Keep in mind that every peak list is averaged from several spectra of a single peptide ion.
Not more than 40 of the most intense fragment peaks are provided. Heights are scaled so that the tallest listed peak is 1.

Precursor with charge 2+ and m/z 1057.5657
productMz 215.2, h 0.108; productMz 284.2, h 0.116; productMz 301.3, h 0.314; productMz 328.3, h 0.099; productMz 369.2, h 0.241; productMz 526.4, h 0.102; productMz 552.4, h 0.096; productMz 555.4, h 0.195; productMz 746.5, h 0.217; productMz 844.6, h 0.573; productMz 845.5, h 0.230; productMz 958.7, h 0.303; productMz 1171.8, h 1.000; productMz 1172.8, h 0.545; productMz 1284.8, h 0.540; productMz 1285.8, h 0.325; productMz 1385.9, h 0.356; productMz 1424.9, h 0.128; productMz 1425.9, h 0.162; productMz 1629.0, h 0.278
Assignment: VAVDTWGTIDVLVNNAGITR, probability 0.90
Mods: none; Stretches of unproven order: V1-T5, W6-G7, D10-L12, V13-R20
Annotated peaks:
ion	m/z
y8	844.6
y11	1171.8
y12	1284.8
y13	1385.9
y15	1629.0
y14-18	1424.9
y14-17	1425.9
y8 iso1	845.5
y11 iso1	1172.8
y12 iso1	1285.8

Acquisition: organism=Zea mays. Fragmentation was done with HCD. Fragments were measured at unit resolution, so match them within 0.5 m/z.